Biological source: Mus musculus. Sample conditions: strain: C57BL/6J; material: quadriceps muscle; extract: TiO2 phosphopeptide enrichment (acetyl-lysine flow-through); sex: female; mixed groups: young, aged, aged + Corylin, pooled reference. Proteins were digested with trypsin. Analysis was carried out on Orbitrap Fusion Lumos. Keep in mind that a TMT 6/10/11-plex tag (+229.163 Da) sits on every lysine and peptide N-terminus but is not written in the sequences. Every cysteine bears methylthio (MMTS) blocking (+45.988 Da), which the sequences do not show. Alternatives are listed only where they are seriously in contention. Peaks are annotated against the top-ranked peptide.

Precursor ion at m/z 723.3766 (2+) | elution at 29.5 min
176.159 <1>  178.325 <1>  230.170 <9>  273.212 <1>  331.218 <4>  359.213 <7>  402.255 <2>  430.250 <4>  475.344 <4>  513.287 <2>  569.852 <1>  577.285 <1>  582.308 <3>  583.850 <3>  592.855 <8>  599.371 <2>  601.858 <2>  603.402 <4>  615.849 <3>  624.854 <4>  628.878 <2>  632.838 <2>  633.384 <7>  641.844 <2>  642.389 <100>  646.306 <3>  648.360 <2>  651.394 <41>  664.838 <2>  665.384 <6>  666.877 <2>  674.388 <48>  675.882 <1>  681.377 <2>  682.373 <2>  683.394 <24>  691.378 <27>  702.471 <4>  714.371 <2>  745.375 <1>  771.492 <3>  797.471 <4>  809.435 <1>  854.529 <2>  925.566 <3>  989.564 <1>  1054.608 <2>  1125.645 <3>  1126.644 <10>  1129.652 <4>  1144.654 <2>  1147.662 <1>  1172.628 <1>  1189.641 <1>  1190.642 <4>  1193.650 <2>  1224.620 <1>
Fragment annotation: y2 at 475.344; y3 at 603.402; y4 at 702.471; b1 at 359.213; b2 at 430.250; b3 at 577.285; b7^2 at 664.838; y5-H3PO4 at 771.492; y7-H3PO4 at 989.564; b3-CH4SO at 513.287; b4-H3PO4 at 646.306; b5-H3PO4 at 745.375; b7-H3PO4^2 at 615.849; a1 at 331.218; a2 at 402.255; parent-H3PO4^2 at 674.388; parent-CH4SO^2 at 691.378; parent-H2O^2 at 714.371; whole tag at 230.170
Possible identities:
1. EAM[Oxidation]S[Phospho]VQKV, firm, 99%
Calculated monoisotopic mass: 1444.7403 Da; Mass error: -1.1 ppm; Share of listed intensity explained: 34%; Backbone bonds with an ion: 7 of 7; Protein: NADP-dependent malic enzyme, mitochondrial (Me3, Q8BMF3); Position in protein: 597-604